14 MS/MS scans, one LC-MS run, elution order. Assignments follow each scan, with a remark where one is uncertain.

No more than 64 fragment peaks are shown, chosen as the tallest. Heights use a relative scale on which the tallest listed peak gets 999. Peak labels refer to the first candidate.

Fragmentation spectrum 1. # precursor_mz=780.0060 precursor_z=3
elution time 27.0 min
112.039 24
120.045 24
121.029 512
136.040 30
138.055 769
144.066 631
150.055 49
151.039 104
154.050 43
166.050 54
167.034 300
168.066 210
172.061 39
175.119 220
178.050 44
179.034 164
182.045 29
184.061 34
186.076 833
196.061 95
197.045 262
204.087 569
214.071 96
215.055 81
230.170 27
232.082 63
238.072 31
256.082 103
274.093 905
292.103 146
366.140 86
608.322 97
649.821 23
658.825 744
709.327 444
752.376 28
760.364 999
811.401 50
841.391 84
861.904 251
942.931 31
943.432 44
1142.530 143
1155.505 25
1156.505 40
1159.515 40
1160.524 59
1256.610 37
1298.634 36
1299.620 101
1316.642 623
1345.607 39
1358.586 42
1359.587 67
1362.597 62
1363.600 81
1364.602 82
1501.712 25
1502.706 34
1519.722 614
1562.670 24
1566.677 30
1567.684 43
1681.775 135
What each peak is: none
Top hit: no peptide assigned

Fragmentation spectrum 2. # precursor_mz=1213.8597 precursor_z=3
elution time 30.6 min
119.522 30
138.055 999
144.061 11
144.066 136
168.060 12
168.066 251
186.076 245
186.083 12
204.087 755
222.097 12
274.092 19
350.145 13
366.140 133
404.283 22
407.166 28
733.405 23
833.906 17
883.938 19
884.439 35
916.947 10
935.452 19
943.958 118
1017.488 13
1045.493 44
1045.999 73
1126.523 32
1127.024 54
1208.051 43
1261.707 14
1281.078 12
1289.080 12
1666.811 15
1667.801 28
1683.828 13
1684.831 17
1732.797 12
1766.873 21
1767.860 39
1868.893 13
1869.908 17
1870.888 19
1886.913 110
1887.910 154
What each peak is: none
Top hit: no reliable match

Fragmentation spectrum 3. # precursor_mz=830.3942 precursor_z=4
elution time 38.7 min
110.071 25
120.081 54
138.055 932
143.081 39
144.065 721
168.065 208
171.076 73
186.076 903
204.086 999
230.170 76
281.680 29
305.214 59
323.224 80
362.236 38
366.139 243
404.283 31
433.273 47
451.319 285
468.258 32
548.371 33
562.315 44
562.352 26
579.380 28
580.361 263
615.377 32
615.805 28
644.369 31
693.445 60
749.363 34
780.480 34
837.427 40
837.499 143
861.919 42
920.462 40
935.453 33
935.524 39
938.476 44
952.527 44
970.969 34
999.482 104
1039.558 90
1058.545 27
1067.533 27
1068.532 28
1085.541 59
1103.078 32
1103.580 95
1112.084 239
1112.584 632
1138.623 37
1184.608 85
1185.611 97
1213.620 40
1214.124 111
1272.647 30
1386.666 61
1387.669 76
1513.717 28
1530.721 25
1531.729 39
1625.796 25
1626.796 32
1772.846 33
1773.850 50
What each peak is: y1 +K[+304.2071] 451.319, y2 +E 580.361, y3 +L 693.445, y4 +S 780.480, y5 +G 837.499, y6 +D 952.527, y7 +S 1039.558, y8 +V 1138.623, b1 +[+304.2071]-Q 433.273, b2 +E 562.315, b5 +SST 837.427, b6 +T 938.476, b7 +F 1085.541, b8 +V 1184.608, b10 +SD 1386.666, b12 +GS 1530.721, b14 +LE 1772.846, y2-H2O 562.352, y2-H2O^2 281.680, y6-NH3^2 468.258, b6-H2O 920.462, b7-H2O 1067.533, b13-H2O 1625.796, oxonium HexNAc fragment 138.055, oxonium HexNAc fragment 144.065, oxonium HexNAc-2H2O 168.065, oxonium HexNAc-H2O 186.076, oxonium HexNAc 204.086, oxonium HexHexNAc 366.139, Y0^2 1112.084, Y1^2 1213.620, immonium F 120.081, tag ion 305.214, b7-H2O iso1 1068.532, b8 iso1 1185.611, Y1^2 iso1 1214.124, b10 iso1 1387.669, b12 iso1 1531.729, b13-H2O iso1 1626.796, b14 iso1 1773.850
Top hit: [+304.2071]-QESSTTFVSDGSLEK[+304.2071] and O-linked sugar of composition HexNAc3Hex3 (+1095.397 Da), position not fixed by the fragments
Confidence: 0.90
Other contenders: n/a

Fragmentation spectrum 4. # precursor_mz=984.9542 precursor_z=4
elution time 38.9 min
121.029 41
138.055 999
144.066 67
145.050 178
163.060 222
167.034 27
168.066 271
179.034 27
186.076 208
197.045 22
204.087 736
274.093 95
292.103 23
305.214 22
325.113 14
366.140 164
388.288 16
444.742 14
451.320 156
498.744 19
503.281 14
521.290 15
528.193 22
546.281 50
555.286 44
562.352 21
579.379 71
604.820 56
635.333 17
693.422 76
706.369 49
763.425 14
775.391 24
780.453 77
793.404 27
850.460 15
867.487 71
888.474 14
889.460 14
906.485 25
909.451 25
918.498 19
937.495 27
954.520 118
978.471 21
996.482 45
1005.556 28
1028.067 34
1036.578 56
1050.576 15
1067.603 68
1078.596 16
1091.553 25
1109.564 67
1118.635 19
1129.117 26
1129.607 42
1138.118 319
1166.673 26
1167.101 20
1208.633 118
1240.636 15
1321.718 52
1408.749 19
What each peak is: y1 +K[+304.2071] 451.320, y2 +Q 579.379, y3 +N 693.422, y4 +S 780.453, y5 +S 867.487, y6 +S 954.520, y7 +L 1067.603, y8 +V 1166.673, b2 +[+304.2071]-SE 521.290, b3 +N 635.333, b4 +A 706.369, b5 +S 793.404, b6 +L 906.485, b7 +V 1005.556, b8 +L 1118.635, y2-NH3 562.352, y4-NH3 763.425, y5-NH3 850.460, y6-NH3 937.495, y7-NH3 1050.576, b2-H2O 503.281, b5-H2O 775.391, b6-H2O 888.474, b6-NH3 889.460, oxonium HexNAc fragment 138.055, oxonium HexNAc fragment 144.066, oxonium HexNAc-2H2O 168.066, oxonium HexNAc-H2O 186.076, oxonium HexNAc 204.087, oxonium HexHexNAc 366.140, oxonium Hex2HexNAc 528.193, Y0^2 1036.578, Y1^2 1138.118, tag ion 305.214
Top hit: [+304.2071]-SENASLVLSSSNQK[+304.2071], glycosylated (about 1865 Da of glycan, composition uncertain)
Confidence: 0.90
Other contenders: n/a

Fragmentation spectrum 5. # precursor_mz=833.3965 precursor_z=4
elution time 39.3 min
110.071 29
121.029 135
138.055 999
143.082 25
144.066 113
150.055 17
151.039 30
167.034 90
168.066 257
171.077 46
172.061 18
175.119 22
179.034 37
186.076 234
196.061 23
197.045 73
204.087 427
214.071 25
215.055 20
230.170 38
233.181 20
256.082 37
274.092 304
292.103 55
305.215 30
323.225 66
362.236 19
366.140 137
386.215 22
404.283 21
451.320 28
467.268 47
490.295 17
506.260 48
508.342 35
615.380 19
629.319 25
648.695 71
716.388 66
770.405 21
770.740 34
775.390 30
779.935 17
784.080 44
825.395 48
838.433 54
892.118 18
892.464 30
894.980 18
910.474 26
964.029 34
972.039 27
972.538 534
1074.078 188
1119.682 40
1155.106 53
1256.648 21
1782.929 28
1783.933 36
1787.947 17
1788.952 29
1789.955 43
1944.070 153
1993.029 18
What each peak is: none
Top hit: none found

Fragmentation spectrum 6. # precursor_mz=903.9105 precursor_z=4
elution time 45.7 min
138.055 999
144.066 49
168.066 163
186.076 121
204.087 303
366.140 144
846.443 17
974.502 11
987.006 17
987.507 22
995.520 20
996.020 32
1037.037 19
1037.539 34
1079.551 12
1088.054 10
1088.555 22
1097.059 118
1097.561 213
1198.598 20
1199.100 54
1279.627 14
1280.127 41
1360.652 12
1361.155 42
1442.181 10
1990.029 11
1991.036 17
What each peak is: none
Top hit: unassigned

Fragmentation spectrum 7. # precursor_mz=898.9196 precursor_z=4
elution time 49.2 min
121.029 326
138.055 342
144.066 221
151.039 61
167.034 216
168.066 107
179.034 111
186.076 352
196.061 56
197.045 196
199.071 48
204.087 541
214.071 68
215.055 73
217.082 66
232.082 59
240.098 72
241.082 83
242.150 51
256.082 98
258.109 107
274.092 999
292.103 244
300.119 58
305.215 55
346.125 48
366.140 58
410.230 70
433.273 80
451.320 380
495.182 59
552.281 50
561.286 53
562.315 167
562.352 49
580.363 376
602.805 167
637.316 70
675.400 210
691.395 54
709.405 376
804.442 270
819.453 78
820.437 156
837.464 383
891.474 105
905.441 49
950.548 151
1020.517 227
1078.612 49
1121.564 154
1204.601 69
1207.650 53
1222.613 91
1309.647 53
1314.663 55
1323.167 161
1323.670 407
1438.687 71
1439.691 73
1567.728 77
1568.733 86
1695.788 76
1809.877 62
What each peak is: y1 +K[+304.2071] 451.320, y2 +E 580.363, y3 +E 709.405, y4 +Q 837.464, y5 +I 950.548, y6 +Q 1078.612, y7 +E 1207.650, b1 +[+304.2071]-Q 433.273, b2 +E 562.315, b3 +I 675.400, b4 +E 804.442, b5 +S 891.474, b6 +E 1020.517, b7 +T 1121.564, b8 +T 1222.613, b9 +S 1309.647, b10 +E 1438.687, b11 +E 1567.728, b12 +Q 1695.788, y2-H2O 562.352, y3-H2O 691.395, y4-H2O 819.453, y4-NH3 820.437, y4-H2O^2 410.230, b8-H2O 1204.601, oxonium HexNAc fragment 138.055, oxonium HexNAc fragment 144.066, oxonium HexNAc-2H2O 168.066, oxonium HexNAc-H2O 186.076, oxonium HexNAc 204.087, oxonium NeuAc-H2O 274.092, oxonium NeuAc 292.103, oxonium HexHexNAc 366.140, Y0^2 1323.167, int(ES-H2O) 199.071, int(ES) 217.082, int(EQ-H2O) 240.098, int(QI) 242.150, int(EQ) 258.109, int(ESE) 346.125, tag ion 305.215, Y0^2 iso1 1323.670, b10 iso1 1439.691, b11 iso1 1568.733
Top hit: [+304.2071]-QEIESETTSEEQIQEEK[+304.2071] with O-linked sugar of composition HexNAc1Hex1NeuAc2 (+947.323 Da) (unlocalised)
Confidence: 0.90
Other contenders: n/a

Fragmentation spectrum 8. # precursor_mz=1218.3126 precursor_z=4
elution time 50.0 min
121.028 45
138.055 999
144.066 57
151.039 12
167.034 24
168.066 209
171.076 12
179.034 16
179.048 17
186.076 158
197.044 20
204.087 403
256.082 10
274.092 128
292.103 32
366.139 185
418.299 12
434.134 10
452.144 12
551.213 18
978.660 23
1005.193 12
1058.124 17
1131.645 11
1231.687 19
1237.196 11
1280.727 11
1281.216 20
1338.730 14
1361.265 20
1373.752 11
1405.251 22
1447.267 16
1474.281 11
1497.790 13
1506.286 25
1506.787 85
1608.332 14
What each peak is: none
Top hit: unassigned

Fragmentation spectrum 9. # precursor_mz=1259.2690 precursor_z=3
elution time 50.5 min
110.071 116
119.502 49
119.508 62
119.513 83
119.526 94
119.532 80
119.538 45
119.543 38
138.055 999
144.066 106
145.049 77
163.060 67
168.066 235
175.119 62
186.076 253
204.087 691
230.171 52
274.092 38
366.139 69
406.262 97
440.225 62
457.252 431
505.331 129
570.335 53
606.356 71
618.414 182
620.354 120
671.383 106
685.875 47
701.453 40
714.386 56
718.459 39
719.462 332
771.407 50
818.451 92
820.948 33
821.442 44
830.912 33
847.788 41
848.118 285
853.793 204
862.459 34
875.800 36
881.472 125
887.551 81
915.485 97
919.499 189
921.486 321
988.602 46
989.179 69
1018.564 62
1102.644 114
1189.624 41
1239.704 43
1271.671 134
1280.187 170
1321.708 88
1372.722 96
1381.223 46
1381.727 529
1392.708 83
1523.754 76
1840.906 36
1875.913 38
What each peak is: y1 +R 175.119, y4 +PAN 457.252, y5 +I 570.335, y6 +T 671.383, y7 +F 818.451, y8 +T 919.499, y9 +V 1018.564, y11 +GN 1189.624, y17 1840.906, b1 +[+304.2071]-T 406.262, b2 +V 505.331, b3 +L 618.414, b4 +T 719.462, b6 +PA 887.551, b7 +T 988.602, b8 +N 1102.644, b9 +H 1239.704, b9^2 620.354, b10^2 +M 685.875, b11^2 +G 714.386, b12^2 +N 771.407, b13^2 +V 820.948, y4-NH3 440.225, b4-H2O 701.453, b14-H2O^2 862.459, oxonium HexNAc fragment 138.055, oxonium HexNAc fragment 144.066, oxonium HexNAc-2H2O 168.066, oxonium HexNAc-H2O 186.076, oxonium HexNAc 204.087, oxonium HexHexNAc 366.139, Y0^3 853.793, Y1^3 921.486, Y2^3 989.179, Y0^2 1280.187, Y1^2 1381.727, immonium H 110.071, b13^2 iso1 821.442
Top hit: [+304.2071]-TVLTPATNHMGN[+1216.4229]VTFTIPANR
Confidence: 0.90
Other contenders: n/a

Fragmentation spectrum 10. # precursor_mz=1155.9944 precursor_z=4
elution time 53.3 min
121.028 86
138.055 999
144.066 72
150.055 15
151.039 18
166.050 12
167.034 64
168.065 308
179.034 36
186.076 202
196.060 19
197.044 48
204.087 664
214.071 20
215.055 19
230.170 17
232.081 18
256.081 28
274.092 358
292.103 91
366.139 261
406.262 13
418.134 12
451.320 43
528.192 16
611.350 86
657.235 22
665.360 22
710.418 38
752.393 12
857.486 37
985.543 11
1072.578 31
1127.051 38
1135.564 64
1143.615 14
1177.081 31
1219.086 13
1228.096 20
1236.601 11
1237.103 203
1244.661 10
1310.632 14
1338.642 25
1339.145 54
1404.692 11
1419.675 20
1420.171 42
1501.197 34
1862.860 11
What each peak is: y1 +K[+304.2071] 451.320, y2 +C[+57.0215] 611.350, y3 +V 710.418, y4 +F 857.486, y5 +Q 985.543, y6 +S 1072.578, y7 +A 1143.615, y8 +T 1244.661, y9 +C[+57.0215] 1404.692, b1 +[+304.2071]-T 406.262, b3 +C[+57.0215]V 665.360, b4 +S 752.393, oxonium HexNAc fragment 138.055, oxonium HexNAc fragment 144.066, oxonium HexNAc-2H2O 168.065, oxonium HexNAc-H2O 186.076, oxonium HexNAc 204.087, oxonium HexHexNAc 366.139, oxonium Hex2HexNAc 528.192, Y0^2 1135.564, Y1^2 1237.103, Y2^2 1338.642, Y3^2 1419.675, Y2^2 iso1 1339.145, Y3^2 iso1 1420.171
Top hit: [+304.2071]-TC[+57.0215]VSNC[+57.0215]TASQFVC[+57.0215]K[+304.2071] carrying about 2351 Da of N-glycan of unsettled composition
Confidence: 0.90
Other contenders: n/a

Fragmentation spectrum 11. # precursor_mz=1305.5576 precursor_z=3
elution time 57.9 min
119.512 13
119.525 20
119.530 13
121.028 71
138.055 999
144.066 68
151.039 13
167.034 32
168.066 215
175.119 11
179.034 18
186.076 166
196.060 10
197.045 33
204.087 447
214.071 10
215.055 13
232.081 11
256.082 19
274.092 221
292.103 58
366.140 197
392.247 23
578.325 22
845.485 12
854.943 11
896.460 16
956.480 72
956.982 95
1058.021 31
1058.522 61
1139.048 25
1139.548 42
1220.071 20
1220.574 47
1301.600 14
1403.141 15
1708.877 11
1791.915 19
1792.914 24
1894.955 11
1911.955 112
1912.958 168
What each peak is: y1 +R 175.119, b1 +[+304.2071]-S 392.247, b2 +W 578.325, b5 +PAV 845.485, oxonium HexNAc fragment 138.055, oxonium HexNAc fragment 144.066, oxonium HexNAc-2H2O 168.066, oxonium HexNAc-H2O 186.076, oxonium HexNAc 204.087, oxonium NeuAc-H2O 274.092, oxonium NeuAc 292.103, oxonium HexHexNAc 366.140, Y0^2 854.943, Y1^2 956.480, Y2^2 1058.021, Y3^2 1139.048, Y4^2 1220.071, Y0 1708.877, Y1 1911.955, Y1^2 iso1 956.982, Y2^2 iso1 1058.522, Y3^2 iso1 1139.548, Y4^2 iso1 1220.574, Y1 iso1 1912.958
Top hit: [+304.2071]-SWPAVGN[+2204.7724]C[+57.0215]SSALR at M+1
Confidence: 0.90
Other contenders: n/a

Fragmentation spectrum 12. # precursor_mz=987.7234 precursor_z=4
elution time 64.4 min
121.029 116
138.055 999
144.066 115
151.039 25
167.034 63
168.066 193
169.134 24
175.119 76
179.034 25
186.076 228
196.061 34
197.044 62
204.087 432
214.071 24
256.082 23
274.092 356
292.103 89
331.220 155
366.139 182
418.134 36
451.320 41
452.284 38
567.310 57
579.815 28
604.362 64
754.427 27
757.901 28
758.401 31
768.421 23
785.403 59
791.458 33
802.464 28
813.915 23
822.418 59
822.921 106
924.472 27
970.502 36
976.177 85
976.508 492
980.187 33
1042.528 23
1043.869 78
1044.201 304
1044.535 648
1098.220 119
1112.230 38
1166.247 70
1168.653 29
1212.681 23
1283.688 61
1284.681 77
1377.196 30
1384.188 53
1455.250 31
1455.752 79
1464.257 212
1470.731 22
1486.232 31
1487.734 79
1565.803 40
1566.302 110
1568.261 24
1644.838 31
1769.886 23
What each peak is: none
Top hit: not identified

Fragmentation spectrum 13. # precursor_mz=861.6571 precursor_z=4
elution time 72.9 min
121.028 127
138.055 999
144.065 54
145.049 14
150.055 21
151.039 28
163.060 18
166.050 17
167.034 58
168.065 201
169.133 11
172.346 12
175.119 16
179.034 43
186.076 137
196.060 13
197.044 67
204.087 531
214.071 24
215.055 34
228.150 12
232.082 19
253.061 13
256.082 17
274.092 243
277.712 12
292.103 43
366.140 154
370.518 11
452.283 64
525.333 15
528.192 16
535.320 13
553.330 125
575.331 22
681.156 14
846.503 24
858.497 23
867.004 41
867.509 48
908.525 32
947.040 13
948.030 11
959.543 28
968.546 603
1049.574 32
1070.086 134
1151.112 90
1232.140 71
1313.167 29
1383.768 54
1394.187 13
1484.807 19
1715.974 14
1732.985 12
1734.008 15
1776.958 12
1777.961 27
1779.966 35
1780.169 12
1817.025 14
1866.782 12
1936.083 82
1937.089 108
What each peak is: y1 +R 175.119, y4 +TWL 575.331, b1 +[+304.2071]-F 452.283, b2 +T 553.330, b5 +PPV 846.503, b2-H2O 535.320, a2 525.333, oxonium HexNAc fragment 138.055, oxonium HexNAc fragment 144.065, oxonium HexNAc-2H2O 168.065, oxonium HexNAc-H2O 186.076, oxonium HexNAc 204.087, oxonium NeuAc-H2O 274.092, oxonium NeuAc 292.103, oxonium HexHexNAc 366.140, oxonium Hex2HexNAc 528.192, Y0^2 867.004, Y1^2 968.546, Y2^2 1070.086, Y3^2 1151.112, Y4^2 1232.140, Y5^2 1313.167, Y1 1936.083, Y0^2 iso1 867.509, Y1 iso1 1937.089
Top hit: [+304.2071]-FTPPVVN[+1710.5977]VTWLR
Confidence: 0.90
Other contenders: n/a

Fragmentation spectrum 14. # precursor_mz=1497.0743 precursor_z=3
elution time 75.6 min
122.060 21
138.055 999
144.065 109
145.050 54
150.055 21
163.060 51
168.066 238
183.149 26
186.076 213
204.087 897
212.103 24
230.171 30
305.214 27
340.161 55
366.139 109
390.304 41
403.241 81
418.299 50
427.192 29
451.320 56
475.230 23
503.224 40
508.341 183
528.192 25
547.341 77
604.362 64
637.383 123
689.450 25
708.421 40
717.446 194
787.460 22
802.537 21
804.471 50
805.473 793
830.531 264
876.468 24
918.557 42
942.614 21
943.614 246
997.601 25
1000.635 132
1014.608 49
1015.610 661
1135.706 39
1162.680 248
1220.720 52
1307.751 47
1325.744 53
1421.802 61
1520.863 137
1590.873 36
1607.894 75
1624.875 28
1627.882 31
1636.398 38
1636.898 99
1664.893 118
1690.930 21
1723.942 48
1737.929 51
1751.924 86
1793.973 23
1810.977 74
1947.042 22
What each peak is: y1 +K[+304.2071] 451.320, y2 +G 508.341, y3 +E 637.383, y4 +A 708.421, y5 +P 805.473, y5^2 403.241, y6 +L 918.557, y7 +P 1015.610, y8 +F 1162.680, y9 +Y 1325.744, y12 +PNQ 1664.893, y13 +S 1751.924, y13^2 876.468, b1 +[+304.2071]-L 418.299, b2 +E 547.341, b3 +G 604.362, b4 +L 717.446, b5 +L 830.531, b6 +L 943.614, b7 +G 1000.635, b9 +YG 1220.720, b10 +S 1307.751, b11 +N 1421.802, b12 +V 1520.863, b13 +S 1607.894, b16 +PNQ 1947.042, y5-H2O 787.460, y7-H2O 997.601, b13-NH3 1590.873, a1 390.304, a4 689.450, a5 802.537, oxonium HexNAc fragment 138.055, oxonium HexNAc fragment 144.065, oxonium HexNAc-2H2O 168.066, oxonium HexNAc-H2O 186.076, oxonium HexNAc 204.087, oxonium HexHexNAc 366.139, oxonium Hex2HexNAc 528.192, Y0^2 1636.398, Y1^2 1737.929, int(PN) 212.103, int(PNQ) 340.161, int(SPNQ) 427.192, int(PNQY) 503.224, tag ion 305.214, Y0^2 iso1 1636.898
Top hit: [+304.2071]-LEGLLLGYGSNVSPNQYFPLPAEGK[+304.2071] carrying about 1216 Da of N-glycan of unsettled composition, taking the precursor as the M+1 isotope peak
Confidence: 0.90
Other contenders: n/a

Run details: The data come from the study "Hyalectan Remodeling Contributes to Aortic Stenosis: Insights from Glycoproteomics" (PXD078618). Organism: Homo sapiens. Glycoproteomic profiling of human aortic valve leaflets to study extracellular matrix and proteoglycan (hyalectan) remodeling in calcific aortic valve disease. Control valves from transplant donors were compared with noncalcified and calcified regions of diseased valves, multiplexed by TMTpro labelling with a pooled reference channel. Recorded for this sample: material: aortic valve leaflet; extract: guanidine HCl extract, glycopeptide enriched (HILIC-Z); multiplexed groups: control valve, noncalcified and calcified regions of diseased valve, pooled reference. Protease used: trypsin. How were the spectra acquired? On Orbitrap Ascend, using HCD.